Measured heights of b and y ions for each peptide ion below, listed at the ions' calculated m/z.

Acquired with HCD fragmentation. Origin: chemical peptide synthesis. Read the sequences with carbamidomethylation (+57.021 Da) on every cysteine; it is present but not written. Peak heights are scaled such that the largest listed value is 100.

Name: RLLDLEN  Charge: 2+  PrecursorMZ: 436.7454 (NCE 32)
  133.061/77 y1+
  262.103/1 y2+
  270.192/3 b2+
  383.277/6 b3+
  498.303/100 b4+
  611.388/41 b5+
  740.430/52 b6+

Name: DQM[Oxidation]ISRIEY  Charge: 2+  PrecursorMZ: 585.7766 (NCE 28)
  182.081/38 y1+
  244.093/67 b2+
  311.124/6 y2+
  374.176/24 b6++
  391.128/55 b3+
  424.208/3 y3+
  430.718/5 b7++
  464.234/9 y7++
  495.240/14 b8++
  528.263/4 y8++
  580.309/16 y4+
  591.244/2 b5+
  667.341/100 y5+
  747.345/22 b6+
  780.425/90 y6+
  860.429/31 b7+
  927.460/89 y7+
  989.472/31 b8+

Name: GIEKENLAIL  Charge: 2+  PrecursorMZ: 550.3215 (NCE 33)
  132.102/32 y1+
  171.113/11 b2+
  245.186/55 y2+
  300.155/4 b3+
  336.172/4 b6++
  392.714/11 b7++
  557.293/14 b5+
  671.336/63 b6+
  784.420/77 b7+
  800.488/2 y7+
  855.457/100 b8+
  929.530/3 y8+
  968.541/10 b9+

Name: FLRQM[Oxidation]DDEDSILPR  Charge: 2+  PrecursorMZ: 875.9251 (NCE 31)
  175.119/18 y1+
  272.172/24 y2+
  385.256/12 y3+
  417.261/12 b3+
  585.372/100 y5+
  700.399/6 y6+
  807.382/18 b6+
  829.441/59 y7+
  922.409/18 b7+
  944.468/41 y8+
  1059.495/6 y9+
  1166.478/35 b9+

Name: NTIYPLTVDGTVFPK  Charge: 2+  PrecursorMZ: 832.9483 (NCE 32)
  147.113/5 y1+
  216.098/86 b2+
  244.166/31 y2+
  329.182/79 b3+
  391.234/16 y3+
  490.302/5 y4+
  492.245/8 b4+
  587.329/17 y11++
  591.350/3 y5+
  648.372/29 y6+
  668.861/11 y12++
  763.398/15 y7+
  862.467/12 y8+
  902.498/2 b8+
  963.515/23 y9+
  1076.599/13 y10+
  1173.651/100 y11+
  1336.715/35 y12+
  1449.799/5 y13+

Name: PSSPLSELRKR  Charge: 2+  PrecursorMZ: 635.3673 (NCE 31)
  175.119/100 y1+
  185.092/13 b2+
  272.124/15 b3+
  303.214/11 y2+
  499.809/64 y8++
  543.325/42 y9++
  572.399/17 y4+
  586.841/23 y10++
  698.336/6 b7+
  788.474/12 y6+
  901.558/4 y7+
  967.521/4 b9+
  998.611/16 y8+
  1085.643/4 y9+
  1095.616/52 b10+
  1172.675/8 y10+

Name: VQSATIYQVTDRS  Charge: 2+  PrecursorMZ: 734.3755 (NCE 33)
  228.134/55 b2+
  262.151/26 y2+
  315.166/14 b3+
  377.178/4 y3+
  386.203/3 b4+
  478.226/16 y4+
  487.251/2 b5+
  577.294/18 y5+
  600.335/1 b6+
  705.353/22 y6+
  868.416/76 y7+
  981.500/31 y8+
  1082.548/42 y9+
  1153.585/25 y10+
  1240.617/100 y11+
  1368.675/2 y12+

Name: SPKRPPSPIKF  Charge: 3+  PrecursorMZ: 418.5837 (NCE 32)
  157.097/20 b3++
  166.086/100 y1+
  185.092/13 b2+
  235.148/2 b4++
  252.663/1 y4++
  283.674/3 b5++
  294.181/20 y2+
  313.187/2 b3+
  332.200/9 b6++
  375.716/14 b7++
  424.243/22 b8++
  469.288/5 b4+
  471.282/4 y8++
  480.785/30 b9++
  504.318/5 y4+
  535.329/19 y9++
  544.832/13 b10++
  566.341/3 b5+
  583.856/9 y10++
  591.350/2 y5+
  663.394/9 b6+
  750.426/7 b7+
  785.456/3 y7+
  960.562/19 b9+

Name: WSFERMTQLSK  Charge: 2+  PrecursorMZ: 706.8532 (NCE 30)
  147.113/51 y1+
  234.145/100 y2+
  274.119/7 b2+
  347.229/30 y3+
  533.742/5 b8++
  570.298/13 y9++
  590.284/4 b9++
  613.814/16 y10++
  706.331/5 b5+
  938.419/17 b7+
  1066.477/57 b8+
  1139.588/24 y9+
  1179.562/40 b9+
  1226.620/16 y10+
  1266.594/19 b10+

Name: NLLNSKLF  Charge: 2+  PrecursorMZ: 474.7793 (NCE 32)
  166.086/34 y1+
  228.134/100 b2+
  279.170/21 y2+
  341.218/37 b3+
  361.216/5 y6++
  407.265/26 y3+
  455.261/3 b4+
  494.297/29 y4+
  542.293/3 b5+
  608.340/46 y5+
  670.388/2 b6+
  721.424/55 y6+
  783.472/6 b7+
  834.508/2 y7+

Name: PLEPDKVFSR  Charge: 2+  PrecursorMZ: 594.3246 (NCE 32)
  175.119/8 y1+
  211.144/51 b2+
  262.151/5 y2+
  340.187/37 b3+
  409.219/8 y3+
  424.735/21 y7++
  489.256/7 y8++
  508.288/8 y4+
  545.798/8 y9++
  552.266/1 b5+
  636.383/23 y5+
  751.410/7 y6+
  848.462/100 y7+
  977.505/30 y8+
  1090.589/11 y9+